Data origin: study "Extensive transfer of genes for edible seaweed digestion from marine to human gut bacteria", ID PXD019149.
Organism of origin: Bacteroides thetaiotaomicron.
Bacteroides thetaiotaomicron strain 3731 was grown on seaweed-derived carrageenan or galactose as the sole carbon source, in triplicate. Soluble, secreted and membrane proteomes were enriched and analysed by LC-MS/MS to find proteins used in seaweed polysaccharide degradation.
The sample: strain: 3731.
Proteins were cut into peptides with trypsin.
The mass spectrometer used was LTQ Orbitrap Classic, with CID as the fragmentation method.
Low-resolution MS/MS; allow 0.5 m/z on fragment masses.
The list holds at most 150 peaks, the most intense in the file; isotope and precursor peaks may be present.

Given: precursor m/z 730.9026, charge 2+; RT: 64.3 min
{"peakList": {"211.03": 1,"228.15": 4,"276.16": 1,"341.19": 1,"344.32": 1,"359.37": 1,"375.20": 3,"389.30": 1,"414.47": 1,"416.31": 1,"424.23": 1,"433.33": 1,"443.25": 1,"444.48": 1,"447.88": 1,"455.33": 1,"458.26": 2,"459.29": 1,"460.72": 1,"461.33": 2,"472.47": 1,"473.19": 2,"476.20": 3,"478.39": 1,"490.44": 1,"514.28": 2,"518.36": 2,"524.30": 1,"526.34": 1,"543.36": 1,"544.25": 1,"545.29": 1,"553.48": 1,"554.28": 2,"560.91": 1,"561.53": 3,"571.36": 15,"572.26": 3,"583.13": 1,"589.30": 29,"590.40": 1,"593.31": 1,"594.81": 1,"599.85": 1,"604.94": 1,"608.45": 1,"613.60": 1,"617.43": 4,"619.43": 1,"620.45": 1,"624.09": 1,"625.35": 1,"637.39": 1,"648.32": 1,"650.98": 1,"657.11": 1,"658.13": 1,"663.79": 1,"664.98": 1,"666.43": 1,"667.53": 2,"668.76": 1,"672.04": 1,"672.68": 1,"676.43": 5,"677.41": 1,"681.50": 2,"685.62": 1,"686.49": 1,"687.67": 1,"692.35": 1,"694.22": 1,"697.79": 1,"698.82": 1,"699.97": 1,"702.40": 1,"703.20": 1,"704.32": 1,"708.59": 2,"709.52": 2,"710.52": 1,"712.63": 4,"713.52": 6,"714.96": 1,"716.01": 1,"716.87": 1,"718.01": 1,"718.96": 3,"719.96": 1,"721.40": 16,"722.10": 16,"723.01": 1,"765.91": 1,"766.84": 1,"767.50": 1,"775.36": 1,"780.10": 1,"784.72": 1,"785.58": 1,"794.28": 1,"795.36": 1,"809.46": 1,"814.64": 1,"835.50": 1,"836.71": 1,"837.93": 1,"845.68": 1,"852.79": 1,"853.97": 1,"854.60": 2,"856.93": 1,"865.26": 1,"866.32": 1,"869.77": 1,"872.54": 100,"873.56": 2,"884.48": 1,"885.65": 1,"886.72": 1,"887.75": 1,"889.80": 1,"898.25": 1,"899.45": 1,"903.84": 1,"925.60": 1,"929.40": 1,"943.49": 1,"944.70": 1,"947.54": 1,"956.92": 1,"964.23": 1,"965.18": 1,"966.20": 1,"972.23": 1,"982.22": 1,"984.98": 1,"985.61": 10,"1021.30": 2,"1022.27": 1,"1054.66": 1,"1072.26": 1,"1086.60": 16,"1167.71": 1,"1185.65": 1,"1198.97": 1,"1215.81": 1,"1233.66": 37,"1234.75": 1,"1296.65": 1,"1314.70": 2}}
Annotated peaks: b2 = 228.15, b3 = 375.20, b4 = 476.20, a5 = 561.53, b5-H2O = 571.36, b5 = 589.30, b5 isotope = 590.40, y11^2 = 617.43, y6 = 676.43, y6 isotope = 677.41, precursor-H2O^2 = 722.10, y8 = 872.54, y8 isotope = 873.56, y9 = 985.61, y10 = 1086.60, y11 = 1233.66, y11 isotope = 1234.75
Proposed sequence: VQFTLPVGTELEK
Confidence: confident, 99%
Elemental formula: C67H109N15O21; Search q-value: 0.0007; Taxon: Bacteroides thetaiotaomicron; Observed mass: 1459.791 Da